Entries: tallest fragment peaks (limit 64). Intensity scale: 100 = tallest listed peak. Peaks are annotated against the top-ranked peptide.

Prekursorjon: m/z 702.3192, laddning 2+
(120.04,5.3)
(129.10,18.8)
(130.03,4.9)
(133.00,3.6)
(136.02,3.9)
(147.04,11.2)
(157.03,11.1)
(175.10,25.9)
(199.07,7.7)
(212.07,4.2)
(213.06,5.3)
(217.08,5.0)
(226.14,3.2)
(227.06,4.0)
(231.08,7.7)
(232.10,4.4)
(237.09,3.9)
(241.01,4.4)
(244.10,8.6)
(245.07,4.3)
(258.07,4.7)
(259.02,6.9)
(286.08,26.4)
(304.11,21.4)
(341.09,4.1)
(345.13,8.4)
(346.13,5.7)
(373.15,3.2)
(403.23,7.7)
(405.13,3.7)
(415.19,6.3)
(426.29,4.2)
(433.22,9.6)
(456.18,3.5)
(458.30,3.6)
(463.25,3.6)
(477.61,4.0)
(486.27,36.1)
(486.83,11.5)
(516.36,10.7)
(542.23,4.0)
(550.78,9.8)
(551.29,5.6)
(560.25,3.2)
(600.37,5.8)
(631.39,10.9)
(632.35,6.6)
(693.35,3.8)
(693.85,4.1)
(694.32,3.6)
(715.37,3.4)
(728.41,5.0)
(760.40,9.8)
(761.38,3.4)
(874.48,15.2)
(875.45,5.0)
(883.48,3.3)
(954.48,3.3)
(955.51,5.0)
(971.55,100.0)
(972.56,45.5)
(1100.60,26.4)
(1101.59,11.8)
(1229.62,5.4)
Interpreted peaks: -
Candidates, best first: none found
Observed mass: 1402.624 Da

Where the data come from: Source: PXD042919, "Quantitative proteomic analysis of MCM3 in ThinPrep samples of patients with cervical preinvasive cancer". The origin of the sample is Homo sapiens. The sample: material: cervical cytology cells (ThinPrep liquid-based sample); method: Orbitrap Fusion, DDA. The protein sample was treated with trypsin for digestion. Expect fragment mass errors of up to 0.5 m/z.